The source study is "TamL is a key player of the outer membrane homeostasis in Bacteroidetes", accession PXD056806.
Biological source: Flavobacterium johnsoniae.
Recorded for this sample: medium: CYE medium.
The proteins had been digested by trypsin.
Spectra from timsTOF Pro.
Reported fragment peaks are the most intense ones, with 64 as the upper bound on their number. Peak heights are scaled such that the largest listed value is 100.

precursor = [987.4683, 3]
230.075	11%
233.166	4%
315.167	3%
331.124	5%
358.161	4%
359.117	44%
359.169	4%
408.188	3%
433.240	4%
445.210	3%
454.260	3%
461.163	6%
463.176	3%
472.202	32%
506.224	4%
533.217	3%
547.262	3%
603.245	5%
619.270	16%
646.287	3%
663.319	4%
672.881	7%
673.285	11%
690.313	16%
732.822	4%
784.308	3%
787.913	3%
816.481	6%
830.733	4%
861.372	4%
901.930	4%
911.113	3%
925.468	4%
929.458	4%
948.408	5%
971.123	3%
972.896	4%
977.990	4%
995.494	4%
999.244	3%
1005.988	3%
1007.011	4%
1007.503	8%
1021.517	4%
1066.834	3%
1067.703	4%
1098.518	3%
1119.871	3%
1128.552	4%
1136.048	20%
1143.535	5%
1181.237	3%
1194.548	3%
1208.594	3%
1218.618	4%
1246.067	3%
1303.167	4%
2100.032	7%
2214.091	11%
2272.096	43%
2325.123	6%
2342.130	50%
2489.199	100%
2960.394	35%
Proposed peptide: NDEIFAGNSYENFDISEISHFTGLLK (confidence 90%)
Modified residues: none
Theoretical neutral mass: 2959.3876 Da
Precursor error: -1.5 ppm
Share of listed intensity explained: 68%
Cleavages seen: 10 of 25
Protein match: Shikimate dehydrogenase (SAMN05444388_105337, A0A1M5PDT7)
Residues: 30-55
Species: Flavobacterium johnsoniae
Measured neutral mass: 2959.383 Da
Order not shown by the fragments: N1-D2, E11-D14, I15-K26
Assignments:
- 672.881: y12^2
- 925.468: y16^2
- 1007.011: y17^2
- 2100.032: y18
- 2214.091: y19
- 1136.048: y20^2
- 2342.130: y21
- 2489.199: y22
- 911.113: y24^3
- 230.075: b2
- 359.117: b3
- 472.202: b4
- 619.270: b5
- 690.313: b6
- 861.372: b8
- 948.408: b9
- 1098.518: y19-H2O^2
- 2325.123: y21-NH3
- 673.285: b6-NH3
- 331.124: a3
- 2960.394: precursor
- 358.161: internal DEI
- 1007.503: y17^2 isotope